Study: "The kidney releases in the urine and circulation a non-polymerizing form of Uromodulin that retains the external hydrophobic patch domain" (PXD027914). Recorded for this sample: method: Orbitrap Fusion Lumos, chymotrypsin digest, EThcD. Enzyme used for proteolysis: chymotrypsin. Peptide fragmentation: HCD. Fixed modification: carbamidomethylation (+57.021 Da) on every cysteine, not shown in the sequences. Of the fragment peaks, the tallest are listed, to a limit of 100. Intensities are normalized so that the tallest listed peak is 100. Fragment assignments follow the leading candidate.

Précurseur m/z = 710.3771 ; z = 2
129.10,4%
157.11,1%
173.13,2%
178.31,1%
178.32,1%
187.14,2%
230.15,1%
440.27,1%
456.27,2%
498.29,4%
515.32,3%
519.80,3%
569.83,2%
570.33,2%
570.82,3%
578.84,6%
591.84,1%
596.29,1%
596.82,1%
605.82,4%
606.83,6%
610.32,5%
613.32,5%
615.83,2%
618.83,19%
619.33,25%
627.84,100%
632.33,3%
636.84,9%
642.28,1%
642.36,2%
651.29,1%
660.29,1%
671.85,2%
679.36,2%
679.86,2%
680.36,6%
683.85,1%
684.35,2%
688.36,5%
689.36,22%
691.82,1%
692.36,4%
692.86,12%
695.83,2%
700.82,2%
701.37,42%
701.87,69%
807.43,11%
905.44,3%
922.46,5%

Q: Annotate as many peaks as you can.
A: 498.29 -> b4 | 519.80 -> b9 2+ | 570.33 -> b10 2+ | 596.29 -> b5-NH3 | 613.32 -> b5 | 618.83 -> b11-H2O 2+ | 627.84 -> b11 2+ | 632.33 -> y11 2+ | 684.35 -> b6 | 701.37 -> p-H2O 2+ | 701.87 -> p-NH3 2+ | 807.43 -> y7 | 905.44 -> y8-NH3 | 922.46 -> y8

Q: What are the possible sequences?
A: RQGRDAVVRTDF
Confidence in the match: near certain, 99%
Next best: none in contention

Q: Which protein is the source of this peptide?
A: IgGFc-binding protein (FCGBP, Q9Y6R7), residues 964 to 975.

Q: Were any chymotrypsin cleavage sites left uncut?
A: Missed cleavages: none.